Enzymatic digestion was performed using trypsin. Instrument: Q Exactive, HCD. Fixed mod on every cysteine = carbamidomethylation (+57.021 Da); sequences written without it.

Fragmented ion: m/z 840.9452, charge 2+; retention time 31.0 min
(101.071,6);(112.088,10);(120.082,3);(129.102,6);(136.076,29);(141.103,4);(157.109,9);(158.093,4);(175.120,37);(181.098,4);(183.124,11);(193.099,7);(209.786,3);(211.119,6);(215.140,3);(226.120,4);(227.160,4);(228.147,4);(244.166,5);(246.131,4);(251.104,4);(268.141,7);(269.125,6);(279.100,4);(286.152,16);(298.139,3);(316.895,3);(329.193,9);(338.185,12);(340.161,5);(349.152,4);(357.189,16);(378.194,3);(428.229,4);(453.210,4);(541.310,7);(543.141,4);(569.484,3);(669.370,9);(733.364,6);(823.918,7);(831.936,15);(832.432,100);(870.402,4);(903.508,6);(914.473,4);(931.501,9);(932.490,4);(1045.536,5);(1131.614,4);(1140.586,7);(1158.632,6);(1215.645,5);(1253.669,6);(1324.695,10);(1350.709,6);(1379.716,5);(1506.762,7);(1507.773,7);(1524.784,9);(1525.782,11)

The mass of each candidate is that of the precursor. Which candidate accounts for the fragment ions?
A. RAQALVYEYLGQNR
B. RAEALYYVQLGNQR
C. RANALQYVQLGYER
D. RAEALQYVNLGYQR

The answer is D. b and y ion matches: 5 for A, 10 for B, 4 for C and 16 for D.

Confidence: 0.99
Peak identities: 101.071 imm Q; 112.088 imm R-NH3; 136.076 imm Y; 157.109 y1-H2O; 158.093 y1-NH3; 175.120 y1; 211.119 b2-NH3; 228.147 b2; 286.152 y2-NH3; 329.193 a3; 340.161 b3-NH3; 349.152 GYQ internal; 357.189 b3; 428.229 b4; 541.310 b5; 669.370 b6; 733.364 y6-NH3; 831.936 p-H2O^2; 832.432 b7; 903.508 a8; 914.473 b8-NH3; 931.501 b8; 1045.536 b9; 1140.586 y9; 1158.632 b10; 1215.645 b11; 1253.669 y10; 1324.695 y11; 1506.762 b13; 1507.773 y13-NH3; 1524.784 y13; 1525.782 y13 M+1